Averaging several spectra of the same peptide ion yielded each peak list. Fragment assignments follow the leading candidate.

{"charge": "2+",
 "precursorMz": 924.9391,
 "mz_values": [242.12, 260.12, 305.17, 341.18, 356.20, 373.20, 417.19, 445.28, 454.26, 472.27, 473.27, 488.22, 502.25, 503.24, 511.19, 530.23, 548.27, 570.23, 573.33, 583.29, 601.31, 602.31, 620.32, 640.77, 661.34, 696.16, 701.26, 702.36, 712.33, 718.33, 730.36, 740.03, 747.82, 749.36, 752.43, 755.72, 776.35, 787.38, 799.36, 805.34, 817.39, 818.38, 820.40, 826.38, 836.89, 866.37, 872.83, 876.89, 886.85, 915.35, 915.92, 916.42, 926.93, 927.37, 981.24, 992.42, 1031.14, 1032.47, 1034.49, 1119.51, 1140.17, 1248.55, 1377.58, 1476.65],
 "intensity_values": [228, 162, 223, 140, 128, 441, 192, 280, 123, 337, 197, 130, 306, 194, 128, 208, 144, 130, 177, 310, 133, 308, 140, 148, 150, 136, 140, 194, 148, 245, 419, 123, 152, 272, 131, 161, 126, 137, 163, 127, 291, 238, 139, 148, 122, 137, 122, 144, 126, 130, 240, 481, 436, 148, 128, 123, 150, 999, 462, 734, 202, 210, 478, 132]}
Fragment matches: 242.12 is b3-H2O, 260.12 is b3, 305.17 is y3, 373.20 is b4, 454.26 is b5-H2O, 472.27 is b5, 573.33 is a6, 583.29 is b6-H2O, 601.31 is b6, 602.31 is y6-H2O, 620.32 is y6, 702.36 is a7, 730.36 is b7, 749.36 is y7, 799.36 is b8-H2O, 817.39 is b8, 818.38 is b8 isotope, 820.40 is y8, 836.89 is y16-H2O^2+, 915.92 is precursor-H2O^2+, 916.42 is precursor-NH3^2+, 1032.47 is y10, 1119.51 is y11, 1248.55 is y12, 1377.58 is y13, 1476.65 is y14
Possible peptides: {"ASTLVEESPDAESLN[+0.9840]GTK": "near certain"}
PTMs: deamidation on N15; Calculated monoisotopic mass: 1847.8636 Da; Bond coverage: 10 of 17

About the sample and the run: organism=Zea mays. Fragmentation type: CID.